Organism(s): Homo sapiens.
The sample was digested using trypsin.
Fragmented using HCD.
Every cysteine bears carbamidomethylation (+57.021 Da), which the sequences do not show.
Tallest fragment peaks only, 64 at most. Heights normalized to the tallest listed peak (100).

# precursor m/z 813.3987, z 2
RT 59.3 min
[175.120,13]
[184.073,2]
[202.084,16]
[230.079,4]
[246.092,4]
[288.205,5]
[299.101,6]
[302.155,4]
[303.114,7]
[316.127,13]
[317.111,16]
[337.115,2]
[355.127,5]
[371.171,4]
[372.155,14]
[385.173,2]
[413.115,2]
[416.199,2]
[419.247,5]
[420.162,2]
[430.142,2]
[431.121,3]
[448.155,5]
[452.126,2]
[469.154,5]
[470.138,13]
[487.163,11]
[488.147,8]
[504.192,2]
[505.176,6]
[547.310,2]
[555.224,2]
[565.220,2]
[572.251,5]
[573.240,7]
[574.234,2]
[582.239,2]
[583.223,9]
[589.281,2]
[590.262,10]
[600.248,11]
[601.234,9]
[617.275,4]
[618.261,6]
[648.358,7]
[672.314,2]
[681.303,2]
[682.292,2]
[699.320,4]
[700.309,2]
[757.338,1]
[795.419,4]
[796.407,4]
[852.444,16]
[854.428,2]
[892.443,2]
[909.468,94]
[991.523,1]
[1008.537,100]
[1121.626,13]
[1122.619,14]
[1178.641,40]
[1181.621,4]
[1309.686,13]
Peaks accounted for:
y1 +R 175.120
y2 +I 288.205
y3 +M 419.247
y4 +Q 547.310
y5 +T 648.358
y6 +F 795.419
y7 +G 852.444
y8 +G 909.468
y9 +V 1008.537
y10 +I 1121.626
y11 +G 1178.641
y12 +M 1309.686
b2 +SN 202.084
b3 +N[Deamidated] 317.111
b4 +M 448.155
b5 +G 505.176
b6 +I 618.261
y8-NH3 892.443
y9-NH3 991.523
b2-H2O 184.073
b3-H2O 299.101
b4-H2O 430.142
b4-NH3 431.121
b5-H2O 487.163
b5-NH3 488.147
b6-H2O 600.248
b6-NH3 601.234
b7-H2O 699.320
b7-NH3 700.309
a6 590.262
int NN[Deamidated] 230.079
int MGI 302.155
Best match: SNN[Deamidated]MGIVGGFTQMIR 95%
Share of listed intensity explained: 76%; Backbone bonds with an ion: 13 of 14; Protein: Mitochondrial adenyl nucleotide antiporter SLC25A25 (SLC25A25, Q6KCM7); Position in protein: 221-235; Protein's organism: Homo sapiens; Order taken from the database: S1-N2